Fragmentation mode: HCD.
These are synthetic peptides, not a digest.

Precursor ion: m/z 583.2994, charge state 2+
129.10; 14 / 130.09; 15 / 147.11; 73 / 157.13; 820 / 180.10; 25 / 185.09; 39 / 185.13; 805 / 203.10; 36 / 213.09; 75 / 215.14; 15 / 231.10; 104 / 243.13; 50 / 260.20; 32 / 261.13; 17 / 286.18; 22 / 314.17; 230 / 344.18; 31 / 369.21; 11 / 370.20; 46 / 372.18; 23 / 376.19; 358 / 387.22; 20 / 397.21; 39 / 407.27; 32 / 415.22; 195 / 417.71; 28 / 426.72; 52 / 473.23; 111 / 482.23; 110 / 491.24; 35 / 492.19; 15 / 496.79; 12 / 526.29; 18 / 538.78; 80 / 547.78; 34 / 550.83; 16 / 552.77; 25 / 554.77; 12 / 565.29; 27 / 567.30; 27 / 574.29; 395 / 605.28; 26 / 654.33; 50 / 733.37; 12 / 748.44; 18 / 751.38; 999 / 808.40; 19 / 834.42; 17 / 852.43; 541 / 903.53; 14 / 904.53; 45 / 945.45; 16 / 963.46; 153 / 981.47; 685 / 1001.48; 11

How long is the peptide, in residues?
Number of residues: 10.

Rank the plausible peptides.
1. ALETPSC(cam)FLK (near certain, 99%)

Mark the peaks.
147.11 y1
260.20 y2
407.27 y3
567.30 y4
654.33 y5
751.38 y6
376.19 y6++
852.43 y7
426.72 y7++
981.47 y8
491.24 y8++
547.78 y9++
185.13 b2
314.17 b3
415.22 b4
129.10 y1-H2O
130.09 y1-NH3
733.37 y6-H2O
834.42 y7-H2O
417.71 y7-H2O++
963.46 y8-H2O
482.23 y8-H2O++
538.78 y9-H2O++
397.21 b4-H2O
1001.48 b9-H2O
157.13 a2
286.18 a3
387.22 a4
574.29 p-H2O++
185.09 internal PS
203.10 internal ET-CO
213.09 internal ET-H2O
215.14 internal LE-CO
231.10 internal ET
243.13 internal LE
344.18 internal LET
492.19 internal PSC(cam)F
605.28 internal PSC(cam)FL

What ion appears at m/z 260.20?
m/z 260.20 = y2; the last 2 residues (LK), charge 1+.

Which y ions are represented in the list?
y1, y2, y3, y4, y5, y6, y7, y8 and y9.